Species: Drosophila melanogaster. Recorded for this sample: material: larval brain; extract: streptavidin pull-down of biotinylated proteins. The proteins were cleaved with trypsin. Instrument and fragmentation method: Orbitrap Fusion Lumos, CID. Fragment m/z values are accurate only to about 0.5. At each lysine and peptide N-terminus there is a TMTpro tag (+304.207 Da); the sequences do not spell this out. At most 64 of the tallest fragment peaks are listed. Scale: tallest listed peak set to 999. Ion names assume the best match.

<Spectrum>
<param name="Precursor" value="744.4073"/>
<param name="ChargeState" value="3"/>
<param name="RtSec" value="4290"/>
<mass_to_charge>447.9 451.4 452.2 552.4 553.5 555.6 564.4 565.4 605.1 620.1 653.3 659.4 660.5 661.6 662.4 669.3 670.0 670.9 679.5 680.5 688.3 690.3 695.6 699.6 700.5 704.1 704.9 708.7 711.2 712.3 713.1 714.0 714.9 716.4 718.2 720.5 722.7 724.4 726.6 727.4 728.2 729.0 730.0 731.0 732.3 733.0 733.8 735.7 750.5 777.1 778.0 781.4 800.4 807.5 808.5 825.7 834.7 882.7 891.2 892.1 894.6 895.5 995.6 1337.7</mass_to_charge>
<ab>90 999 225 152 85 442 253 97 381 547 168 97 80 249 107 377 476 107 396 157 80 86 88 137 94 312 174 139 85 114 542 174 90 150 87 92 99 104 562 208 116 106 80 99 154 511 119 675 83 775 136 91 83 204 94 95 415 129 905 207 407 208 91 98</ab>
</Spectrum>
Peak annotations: 451.4 = y1 +K, 564.4 = y2 +L, 679.5 = y3 +D, 750.5 = y4 +A, 807.5 = y5 +G, 894.6 = y6 +S, 781.4 = b4, 995.6 = b6 +IT, 555.6 = b7^2+ +N, 620.1 = b8^2+ +E, 713.1 = b10^2+ +VS, 777.1 = b12^2+ +GA, 834.7 = b13^2+ +D, 891.2 = b14^2+ +L, 704.1 = b10-18^2+, 825.7 = b13-18^2+, 447.9 = y6^2+ or b5^2+, 669.3 = y10^2+ or b9^2+, 1337.7 = b9 or y10, 565.4 = y2 isotope, 680.5 = y3 isotope, 808.5 = y5 isotope, 895.5 = y6 isotope
Hits:
1. M(+15.99)TDIITNEVSGADLK | confident, 99%
Calculated mass: 2230.2012 Da | Matched intensity: 52% | Bond coverage: 10 of 14 | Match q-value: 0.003 | Protein: Small ribosomal subunit protein eS1 (RpS3A, P55830) | Taxon: Drosophila melanogaster